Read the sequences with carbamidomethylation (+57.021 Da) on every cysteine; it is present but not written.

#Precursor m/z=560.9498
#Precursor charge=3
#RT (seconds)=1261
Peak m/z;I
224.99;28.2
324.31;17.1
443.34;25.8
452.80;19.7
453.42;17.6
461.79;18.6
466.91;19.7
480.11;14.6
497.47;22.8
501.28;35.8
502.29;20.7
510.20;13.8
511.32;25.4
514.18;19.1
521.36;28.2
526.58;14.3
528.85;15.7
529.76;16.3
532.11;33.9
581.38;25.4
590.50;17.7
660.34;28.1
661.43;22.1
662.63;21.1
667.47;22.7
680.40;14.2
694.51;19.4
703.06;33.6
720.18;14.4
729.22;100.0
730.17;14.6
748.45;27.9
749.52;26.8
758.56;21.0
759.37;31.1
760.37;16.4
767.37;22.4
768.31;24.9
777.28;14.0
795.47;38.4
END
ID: SHVEKVELVCSEHK
ID confidence: 0.99
Runners-up: none
Error: -1.5 ppm
Explained intensity: 39%
Measured neutral mass: 1679.828 Da
Order not fixed by the main ion series: E4-K5, E7-L8, C10-K14
Annotated peaks:
- y(12)++, 729.22
- y(8)++, 501.28
- y(13)+++, 532.11
- y(6)+, 759.37
- b(2)+, 224.99
- y(5)+, 660.34
- b(9)++, 511.32
- b(5)+, 581.38
- b(8)++, 461.79
- b(3)+, 324.31
- y(6)+ 13C, 760.37
- b(6)+, 680.40

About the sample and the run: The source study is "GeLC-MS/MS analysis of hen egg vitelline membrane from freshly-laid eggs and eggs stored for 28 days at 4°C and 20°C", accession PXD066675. The sample was sourced from Gallus gallus. Conditions of this sample: strain: Lohmann Tradition laying hens; material: egg vitelline membrane; time: 28 days storage; treatment: storage at 4 °C. Enzyme: trypsin. Instrument of acquisition: LTQ Orbitrap Velos. Expect fragment mass errors of up to 0.5 m/z.